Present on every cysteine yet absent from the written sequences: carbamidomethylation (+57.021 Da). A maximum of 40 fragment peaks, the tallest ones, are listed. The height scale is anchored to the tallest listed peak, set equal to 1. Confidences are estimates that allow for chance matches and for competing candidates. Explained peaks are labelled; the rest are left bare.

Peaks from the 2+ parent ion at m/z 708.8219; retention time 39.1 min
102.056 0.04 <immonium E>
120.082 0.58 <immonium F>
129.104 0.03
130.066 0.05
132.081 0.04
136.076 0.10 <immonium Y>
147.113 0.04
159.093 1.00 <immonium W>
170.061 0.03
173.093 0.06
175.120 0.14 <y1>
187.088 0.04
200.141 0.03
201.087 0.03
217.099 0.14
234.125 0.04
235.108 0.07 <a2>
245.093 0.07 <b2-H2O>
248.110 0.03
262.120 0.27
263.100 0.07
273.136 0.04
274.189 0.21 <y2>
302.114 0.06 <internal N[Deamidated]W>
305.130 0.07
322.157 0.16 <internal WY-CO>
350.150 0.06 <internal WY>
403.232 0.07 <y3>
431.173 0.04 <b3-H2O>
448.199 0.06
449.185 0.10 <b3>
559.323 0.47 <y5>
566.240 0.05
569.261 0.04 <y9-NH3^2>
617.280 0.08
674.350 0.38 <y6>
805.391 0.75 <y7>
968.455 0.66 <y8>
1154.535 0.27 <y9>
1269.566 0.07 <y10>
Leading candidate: FN[Deamidated]WYMDGVEVR
Chance of being right: 0.90
Not ruled out: FNWYMDGVEVR with an M+1 precursor, probability 0.10
The 1 Da shift has two readings: isotope or deamidation.
Theoretical neutral mass: 1415.6180 Da
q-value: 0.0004
Measured neutral mass: 1415.629 Da

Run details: The sample derives from Equus caballus. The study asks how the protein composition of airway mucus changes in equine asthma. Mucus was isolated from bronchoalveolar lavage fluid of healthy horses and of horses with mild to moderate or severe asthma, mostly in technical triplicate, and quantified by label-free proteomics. Experimental condition: material: airway mucus from bronchoalveolar lavage fluid; extract: Alcian Blue precipitated mucus pellet, FASP tryptic digest. The protein sample was treated with trypsin for digestion. MS2 spectra: HCD, acquired on Q Exactive HF.